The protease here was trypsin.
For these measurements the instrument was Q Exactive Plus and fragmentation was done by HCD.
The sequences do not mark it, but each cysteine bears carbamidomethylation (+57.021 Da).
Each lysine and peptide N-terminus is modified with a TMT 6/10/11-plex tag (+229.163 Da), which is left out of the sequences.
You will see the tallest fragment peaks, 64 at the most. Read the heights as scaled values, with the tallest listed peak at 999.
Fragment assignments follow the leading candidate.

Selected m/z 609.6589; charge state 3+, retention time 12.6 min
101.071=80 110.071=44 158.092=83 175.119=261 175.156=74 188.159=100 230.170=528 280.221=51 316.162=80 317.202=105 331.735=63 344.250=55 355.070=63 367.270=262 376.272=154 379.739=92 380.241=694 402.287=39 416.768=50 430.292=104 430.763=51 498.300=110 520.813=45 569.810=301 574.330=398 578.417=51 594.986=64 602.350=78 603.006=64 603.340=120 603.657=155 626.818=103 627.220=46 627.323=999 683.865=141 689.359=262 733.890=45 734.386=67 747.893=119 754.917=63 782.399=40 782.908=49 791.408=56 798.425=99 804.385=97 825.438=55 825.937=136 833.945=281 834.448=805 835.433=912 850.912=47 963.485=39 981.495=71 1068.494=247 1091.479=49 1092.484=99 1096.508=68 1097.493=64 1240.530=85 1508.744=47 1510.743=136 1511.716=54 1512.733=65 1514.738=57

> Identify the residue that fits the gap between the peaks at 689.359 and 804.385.
The residue matching the gap of 115.026 is aspartate (D), residue mass 115.027.

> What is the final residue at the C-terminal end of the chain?
Arginine, symbol R.

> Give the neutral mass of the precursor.
First m/z − 1.00728, then × 3: 1825.955 Da.

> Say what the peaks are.
175.119 -> y1+, 574.330 -> y5+, 689.359 -> y6+, 804.385 -> y7+, 1068.494 -> y9+, 1240.530 -> y11+, 380.241 -> b3++, 430.763 -> b4++, 569.810 -> b6++, 627.323 -> b7++, 683.865 -> b8++, 747.893 -> b9++, 791.408 -> b10++, 158.092 -> y1-NH3+, 316.162 -> y3-NH3+, 782.399 -> b10-H2O++, 603.657 -> precursor-H2O+++, 101.071 -> immonium Q, 230.170 -> tag ion, 782.908 -> b10-H2O++ 13C

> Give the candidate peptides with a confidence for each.
KGDTYDDIQSAR, probability 99%

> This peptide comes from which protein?
Replication termination factor 2 (RTF2, Q5ZJN1), residues 107 to 118; number of other genes with the same peptide: 1.